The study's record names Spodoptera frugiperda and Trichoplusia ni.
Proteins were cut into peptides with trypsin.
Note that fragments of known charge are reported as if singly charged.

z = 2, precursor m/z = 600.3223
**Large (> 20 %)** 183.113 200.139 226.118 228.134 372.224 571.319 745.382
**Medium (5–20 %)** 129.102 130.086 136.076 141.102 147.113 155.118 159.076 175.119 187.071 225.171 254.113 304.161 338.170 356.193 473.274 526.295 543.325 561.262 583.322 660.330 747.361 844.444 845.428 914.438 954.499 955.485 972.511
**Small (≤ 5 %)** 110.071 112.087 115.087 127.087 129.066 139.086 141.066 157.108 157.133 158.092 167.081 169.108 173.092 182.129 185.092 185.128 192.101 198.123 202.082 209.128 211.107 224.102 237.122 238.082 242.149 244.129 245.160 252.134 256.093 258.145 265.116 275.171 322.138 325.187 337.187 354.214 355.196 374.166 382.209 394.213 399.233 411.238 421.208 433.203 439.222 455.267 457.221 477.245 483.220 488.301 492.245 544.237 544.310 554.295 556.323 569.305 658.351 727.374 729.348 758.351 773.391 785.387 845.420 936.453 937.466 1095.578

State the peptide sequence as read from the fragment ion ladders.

Precursor record: m/z 600.3223 | charge 2+ | neutral mass 1198.630 Da.

Reading from the C-terminal end, the y series starts at water plus a proton (19.018):
y1 147.113: +128.095 = K
y2 275.171: +128.058 = Q
y3 372.224: +97.053 = P
y4 473.274: +101.050 = T
y5 544.310: +71.036 = A
y6 658.351: +114.041 = N
y7 745.382: +87.031 = S
y8 844.444: +99.062 = V
y9 972.511: +128.067 = Q
From the final y ion to the whole peptide (MH+): 227.13 = maybe A + R, or L/I + N, or Q + V; order not shown

The b-ion series, read from the N-terminus, with a start of 1.007 (one proton):
b2 228.134: +227.127 = maybe A + R, or L/I + N, or Q + V; order not shown
b3 356.193: +128.059 = Q
b? 727.374: +371.181 = an unassigned stretch

Together the steps give [227.127]QVSNATPQK, with each open stretch written as its mass.

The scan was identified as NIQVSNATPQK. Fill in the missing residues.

- NI: calculated 227.127, observed 227.127
Peptide mass: 1198.631 Da (calculated).

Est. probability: 0.99
Annotated peaks:
129.102,y1-18
130.086,y1-17
147.113,y1
173.092,internal AT
198.123,internal PQ-28
200.139,a2
202.082,internal SN
211.107,b2-17
226.118,internal PQ
228.134,b2
242.149,internal IQ
258.145,y2-17
275.171,y2
354.214,y3-18
355.196,y3-17
356.193,b3
372.224,y3
374.166,internal SNAT
473.274,y4
526.295,y5-18
544.310,y5
658.351,y6
727.374,b7
745.382,y7
844.444,y8
954.499,y9-18
955.485,y9-17
972.511,y9